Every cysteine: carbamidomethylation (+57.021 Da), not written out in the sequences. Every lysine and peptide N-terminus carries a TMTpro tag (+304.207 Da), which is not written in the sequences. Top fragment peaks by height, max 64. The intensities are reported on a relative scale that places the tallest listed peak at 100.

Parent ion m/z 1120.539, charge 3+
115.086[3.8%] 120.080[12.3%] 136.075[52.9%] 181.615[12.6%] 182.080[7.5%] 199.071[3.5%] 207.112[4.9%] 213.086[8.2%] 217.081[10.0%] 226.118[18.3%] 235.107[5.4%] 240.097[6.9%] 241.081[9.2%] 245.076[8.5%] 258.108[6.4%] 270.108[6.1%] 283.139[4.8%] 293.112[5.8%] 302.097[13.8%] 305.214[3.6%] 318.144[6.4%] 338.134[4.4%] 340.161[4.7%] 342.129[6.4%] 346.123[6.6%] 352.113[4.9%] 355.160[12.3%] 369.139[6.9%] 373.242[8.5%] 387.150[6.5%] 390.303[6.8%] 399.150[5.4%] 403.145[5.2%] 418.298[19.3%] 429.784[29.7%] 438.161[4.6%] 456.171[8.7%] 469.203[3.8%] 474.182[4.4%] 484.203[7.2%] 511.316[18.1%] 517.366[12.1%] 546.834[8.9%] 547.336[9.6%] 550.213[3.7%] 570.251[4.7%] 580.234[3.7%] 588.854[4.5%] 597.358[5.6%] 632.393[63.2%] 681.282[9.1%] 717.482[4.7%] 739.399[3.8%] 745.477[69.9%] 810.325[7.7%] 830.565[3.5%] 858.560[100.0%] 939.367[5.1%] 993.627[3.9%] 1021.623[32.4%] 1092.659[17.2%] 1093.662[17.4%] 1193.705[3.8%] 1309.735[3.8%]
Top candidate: IVDILYATDEGFVIPDEGGPQEEQEEY
Match confidence: 90%
Alternative assignments: none close
Molecular formula: C144[13C]7H224N30[15N]2O54
Calculated monoisotopic mass: 3358.5941 Da
Backbone bonds with an ion: 9 of 26
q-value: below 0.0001
From protein: Microtubule-associated protein RP/EB family member 1 (MAPRE1, Q15691)
Position in protein: 242-268
Taxon: Homo sapiens
Neutral mass: 3358.595 Da
Identified fragments:
115.086[3.8%][?] 120.080[12.3%][imm F] 136.075[52.9%][imm Y] 181.615[12.6%][?] 182.080[7.5%][y1] 199.071[3.5%][internal-TD-H2O] 207.112[4.9%][internal-YA-CO] 213.086[8.2%][internal-PD] 217.081[10.0%][internal-TD] 226.118[18.3%][internal-PQ] 235.107[5.4%][internal-YA] 240.097[6.9%][internal-QE-H2O] 241.081[9.2%][?] 245.076[8.5%][internal-DE] 258.108[6.4%][internal-QE] 270.108[6.1%][?] 283.139[4.8%][internal-GPQ] 293.112[5.8%][y2-H2O] 302.097[13.8%][internal-DEG] 305.214[3.6%][intact tag] 318.144[6.4%][?] 338.134[4.4%][?] 340.161[4.7%][internal-GGPQ] 342.129[6.4%][internal-PDE] 346.123[6.6%][internal-TDE] 352.113[4.9%][?] 355.160[12.3%][internal-PQE] 369.139[6.9%][internal-QEE-H2O] 373.242[8.5%][?] 387.150[6.5%][internal-QEE] 390.303[6.8%][a1] 399.150[5.4%][internal-PDEG] 403.145[5.2%][internal-TDEG] 418.298[19.3%][b1] 429.784[29.7%][?] 438.161[4.6%][?] 456.171[8.7%][internal-PDEGG] 469.203[3.8%][?] 474.182[4.4%][?] 484.203[7.2%][internal-PQEE] 511.316[18.1%][?] 517.366[12.1%][b2] 546.834[8.9%][?] 547.336[9.6%][?] 550.213[3.7%][y4-H2O] 570.251[4.7%][?] 580.234[3.7%][?] 588.854[4.5%][?] 597.358[5.6%][?] 632.393[63.2%][b3] 681.282[9.1%][?] 717.482[4.7%][a4] 739.399[3.8%][?] 745.477[69.9%][b4] 810.325[7.7%][?] 830.565[3.5%][a5] 858.560[100.0%][b5] 939.367[5.1%][?] 993.627[3.9%][a6] 1021.623[32.4%][b6] 1092.659[17.2%][b7] 1093.662[17.4%][b7 iso1] 1193.705[3.8%][b8] 1309.735[3.8%][?]

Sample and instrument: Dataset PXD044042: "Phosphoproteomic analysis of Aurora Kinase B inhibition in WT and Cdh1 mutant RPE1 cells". Organism: Homo sapiens. Recorded for this sample: strain: RPE1; material: cells; tmt mix: wild type and Cdh1 mutant, barasertib and untreated. The proteins underwent trypsin digestion. Instrument = Orbitrap Eclipse; fragmentation = HCD.